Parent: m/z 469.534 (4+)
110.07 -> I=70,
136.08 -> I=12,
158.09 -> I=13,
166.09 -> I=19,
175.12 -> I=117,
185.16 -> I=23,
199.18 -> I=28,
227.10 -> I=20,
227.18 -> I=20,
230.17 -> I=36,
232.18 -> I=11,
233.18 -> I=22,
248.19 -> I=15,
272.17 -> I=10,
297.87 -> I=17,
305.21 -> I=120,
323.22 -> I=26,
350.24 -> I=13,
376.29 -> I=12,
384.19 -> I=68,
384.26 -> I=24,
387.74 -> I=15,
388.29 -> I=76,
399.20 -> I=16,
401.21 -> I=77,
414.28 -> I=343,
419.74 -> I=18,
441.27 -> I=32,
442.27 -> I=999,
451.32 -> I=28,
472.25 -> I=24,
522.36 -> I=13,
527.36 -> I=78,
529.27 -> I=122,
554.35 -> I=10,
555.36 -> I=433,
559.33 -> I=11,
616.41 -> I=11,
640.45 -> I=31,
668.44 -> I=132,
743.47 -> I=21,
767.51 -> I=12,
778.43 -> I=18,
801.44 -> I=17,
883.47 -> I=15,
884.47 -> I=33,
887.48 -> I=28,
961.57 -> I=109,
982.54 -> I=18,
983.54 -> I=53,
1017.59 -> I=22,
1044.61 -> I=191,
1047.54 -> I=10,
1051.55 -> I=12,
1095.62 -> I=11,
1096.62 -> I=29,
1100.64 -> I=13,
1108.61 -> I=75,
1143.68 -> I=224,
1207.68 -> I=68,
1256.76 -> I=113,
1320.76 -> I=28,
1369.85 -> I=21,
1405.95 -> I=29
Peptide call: (+304.21)-HLLVM(+15.99)K(+304.21)GAPER, 0.99
Molecular formula: C71[13C]14H145N19[15N]4O21S
Calculated mass: 1874.1057 Da
Backbone bonds with an ion: 9 of 10
Measured neutral mass: 1874.107 Da
Matched peaks: 175.12 [y1] | 401.21 [y3] | 472.25 [y4] | 529.27 [y5] | 961.57 [y6] | 1108.61 [y7] | 1207.68 [y8] | 1320.76 [y9] | 442.27 [b1] | 555.36 [b2] | 668.44 [b3] | 767.51 [b4] | 384.26 [b4^2] | 158.09 [y1-NH3] | 384.19 [y3-NH3] | 1044.61 [y7-CH4SO] | 1143.68 [y8-CH4SO] | 1256.76 [y9-CH4SO] | 1369.85 [y10-CH4SO] | 414.28 [a1] | 527.36 [a2] | 640.45 [a3] | 199.18 [LL-CO internal] | 227.10 [PE internal] | 227.18 [LL internal] | 110.07 [H immonium] | 305.21 [cleaved tag]

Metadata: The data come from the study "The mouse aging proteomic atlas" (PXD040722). organism=Mus musculus. Conditions of this sample: strain: C57BL/6J; genotype: wild type; mixed in run: ages 6, 15, 24 and 30 months. The proteins underwent trypsin digestion. The data come from Orbitrap Fusion Lumos.